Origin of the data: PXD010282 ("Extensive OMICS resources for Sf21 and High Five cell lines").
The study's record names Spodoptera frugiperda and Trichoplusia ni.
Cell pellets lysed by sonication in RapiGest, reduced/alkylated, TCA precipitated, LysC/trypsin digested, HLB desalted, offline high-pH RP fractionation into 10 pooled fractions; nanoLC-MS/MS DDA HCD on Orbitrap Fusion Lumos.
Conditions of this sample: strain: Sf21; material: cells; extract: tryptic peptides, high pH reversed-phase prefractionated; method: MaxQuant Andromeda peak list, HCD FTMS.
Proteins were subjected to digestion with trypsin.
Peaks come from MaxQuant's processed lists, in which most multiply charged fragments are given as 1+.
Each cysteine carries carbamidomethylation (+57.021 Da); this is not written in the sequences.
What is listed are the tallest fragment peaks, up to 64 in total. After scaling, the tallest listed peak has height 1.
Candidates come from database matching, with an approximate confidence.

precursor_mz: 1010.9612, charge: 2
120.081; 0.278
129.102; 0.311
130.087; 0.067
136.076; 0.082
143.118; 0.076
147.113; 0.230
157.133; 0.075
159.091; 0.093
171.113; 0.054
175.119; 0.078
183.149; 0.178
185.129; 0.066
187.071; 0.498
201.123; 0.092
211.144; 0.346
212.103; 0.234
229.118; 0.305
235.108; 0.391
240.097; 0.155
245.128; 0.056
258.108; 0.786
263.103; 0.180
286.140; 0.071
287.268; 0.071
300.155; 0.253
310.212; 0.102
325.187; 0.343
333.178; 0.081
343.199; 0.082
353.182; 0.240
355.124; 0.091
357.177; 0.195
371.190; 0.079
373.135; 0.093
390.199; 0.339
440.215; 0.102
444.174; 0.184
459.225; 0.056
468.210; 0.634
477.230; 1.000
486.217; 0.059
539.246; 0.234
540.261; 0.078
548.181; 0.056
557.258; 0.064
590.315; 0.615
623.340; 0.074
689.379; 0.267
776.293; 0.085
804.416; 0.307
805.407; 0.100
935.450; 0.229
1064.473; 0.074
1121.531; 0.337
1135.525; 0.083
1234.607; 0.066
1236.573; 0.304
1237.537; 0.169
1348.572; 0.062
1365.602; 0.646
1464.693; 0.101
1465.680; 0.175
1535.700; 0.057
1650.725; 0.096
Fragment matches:
147.113  y1 +K
333.178  y3 +GE
390.199  y4 +G
477.230  y5 +S
590.315  y6 +L
689.379  y7 +V
804.416  y8 +D
935.450  y9 +M
1121.531  y10 +W
1236.573  y11 +D
1365.602  y12 +E
1464.693  y13 +V
1535.700  y14 +A
1650.725  y15 +D
187.071  b2 +EG
258.108  b3 +A
371.190  b4 +L
486.217  b5 +D
557.258  b6 +A
129.102  y1-H2O
130.087  y1-NH3
459.225  y5-H2O
1348.572  y12-NH3
240.097  b3-H2O
353.182  b4-H2O
468.210  b5-H2O
539.246  b6-H2O
343.199  a4
143.118  int AV-CO
157.133  int AL-CO
171.113  int AV
185.129  int AL
201.123  int LS
229.118  int LD
286.140  int DAV
300.155  int ALD
357.177  int GALD
548.181  int DWMD
159.091  imm. W
Peptide: EGALDAVEDWMDVLSGGEK
Estimated confidence: very strong, 99%
Also possible: -
Calculated mass: 2019.9095 Da
Mass error: -0.8 ppm
Bond coverage: 16 of 18
Measured neutral mass: 2019.908 Da
Residues whose order the peaks leave open: E1-G2, G17-E18